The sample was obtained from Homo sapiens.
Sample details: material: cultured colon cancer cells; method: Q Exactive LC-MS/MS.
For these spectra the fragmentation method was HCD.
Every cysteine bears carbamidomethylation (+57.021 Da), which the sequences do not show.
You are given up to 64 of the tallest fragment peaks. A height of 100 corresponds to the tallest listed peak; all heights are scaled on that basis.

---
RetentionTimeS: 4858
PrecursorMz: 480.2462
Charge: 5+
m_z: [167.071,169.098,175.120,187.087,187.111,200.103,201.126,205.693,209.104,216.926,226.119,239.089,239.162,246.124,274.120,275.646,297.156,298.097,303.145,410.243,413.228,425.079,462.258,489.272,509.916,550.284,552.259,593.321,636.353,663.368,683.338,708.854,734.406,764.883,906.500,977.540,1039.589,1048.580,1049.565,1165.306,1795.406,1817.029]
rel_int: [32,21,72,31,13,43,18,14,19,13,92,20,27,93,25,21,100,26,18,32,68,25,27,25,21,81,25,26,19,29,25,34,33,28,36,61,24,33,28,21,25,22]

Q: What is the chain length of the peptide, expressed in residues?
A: Peptide length = 23 residues.

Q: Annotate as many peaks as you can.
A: 175.12 is y1; 413.23 is y3; 550.28 is y4; 275.65 is y4^2; 663.37 is y5; 734.41 is y6; 906.50 is y8; 977.54 is y9; 489.27 is y9^2; 1048.58 is y10; 593.32 is y11^2; 708.85 is y13^2; 274.12 is b2; 683.34 is b7; 552.26 is b6-H2O; 246.12 is a2; 169.10 is int(PA); 200.10 is int(AQ); 209.10 is int(HA); 226.12 is int(PAG); 297.16 is int(PAGA); 298.10 is int(CH); 410.24 is int(PAGAL)

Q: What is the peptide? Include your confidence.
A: SWPAGALVAQACHAATAALHTHR
Confidence: almost certain